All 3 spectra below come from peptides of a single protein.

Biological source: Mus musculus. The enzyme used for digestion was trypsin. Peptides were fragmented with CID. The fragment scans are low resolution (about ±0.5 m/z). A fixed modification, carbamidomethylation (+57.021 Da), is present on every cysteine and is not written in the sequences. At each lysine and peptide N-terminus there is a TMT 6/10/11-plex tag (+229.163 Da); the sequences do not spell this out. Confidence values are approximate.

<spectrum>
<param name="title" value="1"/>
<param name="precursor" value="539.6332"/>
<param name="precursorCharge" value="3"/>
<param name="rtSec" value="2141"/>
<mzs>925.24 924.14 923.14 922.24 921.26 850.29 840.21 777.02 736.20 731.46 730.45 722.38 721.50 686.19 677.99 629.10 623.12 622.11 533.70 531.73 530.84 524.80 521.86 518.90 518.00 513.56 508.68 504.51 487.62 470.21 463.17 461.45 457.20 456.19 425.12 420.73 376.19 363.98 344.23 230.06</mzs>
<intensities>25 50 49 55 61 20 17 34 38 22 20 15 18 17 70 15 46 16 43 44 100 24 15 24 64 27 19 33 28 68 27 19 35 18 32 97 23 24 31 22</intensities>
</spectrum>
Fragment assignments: 518.00 (y5) | 677.99 (y6 +C) | 777.02 (y7 +V) | 530.84 (y10^2 +GLL) | 363.98 (b5^2) | 840.21 (b6 +L) | 420.73 (b6^2) | 470.21 (b7^2 +V) | 629.10 (b10^2 +CGT) | 686.19 (b11^2 +N) | 721.50 (b12^2 +A) | 533.70 (parent-H2O^3) | 518.90 (y5 iso1)
Candidate peptides:
1. RGNGLLVCGTNAR (99%)

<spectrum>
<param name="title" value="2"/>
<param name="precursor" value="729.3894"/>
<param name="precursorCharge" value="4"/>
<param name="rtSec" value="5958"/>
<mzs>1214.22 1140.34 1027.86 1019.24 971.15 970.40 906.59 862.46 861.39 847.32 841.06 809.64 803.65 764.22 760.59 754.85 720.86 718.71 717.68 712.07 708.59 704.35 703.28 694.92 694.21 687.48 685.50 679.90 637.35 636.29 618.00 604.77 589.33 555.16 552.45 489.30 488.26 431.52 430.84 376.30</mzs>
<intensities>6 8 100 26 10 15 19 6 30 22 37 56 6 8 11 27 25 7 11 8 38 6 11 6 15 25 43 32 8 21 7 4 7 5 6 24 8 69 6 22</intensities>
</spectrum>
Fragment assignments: 376.30 (y1 +K) | 489.30 (y2 +I) | 636.29 (y3 +F) | 861.39 (y5 +PQ) | 431.52 (y5^2) | 488.26 (y6^2 +N) | 552.45 (y7^2 +Q) | 618.00 (y8^2 +M) | 717.68 (y10^2 +TV) | 685.50 (b4) | 589.33 (b8^2) | 841.06 (b13^2) | 906.59 (b14^2 +M) | 970.40 (b15^2 +Q) | 1027.86 (b16^2 +N) | 1140.34 (b18^2 +PQ) | 637.35 (y3 iso1) | 862.46 (y5 iso1)
Candidate peptides:
1. IRGESELYTSDTVMQNPQFIK (99%)

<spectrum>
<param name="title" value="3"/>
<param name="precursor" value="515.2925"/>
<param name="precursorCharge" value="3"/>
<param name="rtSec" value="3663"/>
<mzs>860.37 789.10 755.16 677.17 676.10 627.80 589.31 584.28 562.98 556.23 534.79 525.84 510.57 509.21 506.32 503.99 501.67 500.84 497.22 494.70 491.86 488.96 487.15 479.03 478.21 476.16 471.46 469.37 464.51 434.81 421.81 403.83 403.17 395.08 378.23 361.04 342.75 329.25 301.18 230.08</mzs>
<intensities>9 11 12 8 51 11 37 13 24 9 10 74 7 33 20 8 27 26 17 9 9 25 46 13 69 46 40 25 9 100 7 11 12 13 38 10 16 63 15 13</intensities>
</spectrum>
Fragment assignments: 361.04 (y3 +ADR) | 476.16 (y4 +D) | 589.31 (y5 +L) | 676.10 (y6 +S) | 395.08 (y7^2 +I) | 860.37 (y8 +A) | 494.70 (y9^2 +Q) | 301.18 (b1 +A) | 556.23 (b4 +AAI) | 378.23 (b6^2 +QA) | 434.81 (b7^2 +I) | 478.21 (b8^2 +S) | 534.79 (b9^2 +L) | 627.80 (b11^2 +DA) | 421.81 (y8-H2O^2) | 469.37 (b8-H2O^2) | 525.84 (b9-H2O^2) | 509.21 (parent-H2O^3) | 677.17 (y6 iso1)
Candidate peptides:
1. AAAIQAISLDADR (99%)

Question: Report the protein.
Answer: Semaphorin-7A (Sema7a, Q9QUR8).

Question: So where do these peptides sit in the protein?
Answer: RGNGLLVCGTNAR (133-145), IRGESELYTSDTVMQNPQFIK (204-224), AAAIQAISLDADR (460-472).

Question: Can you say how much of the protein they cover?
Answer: Residues covered: 47; residues in the protein: 664; coverage: 7%.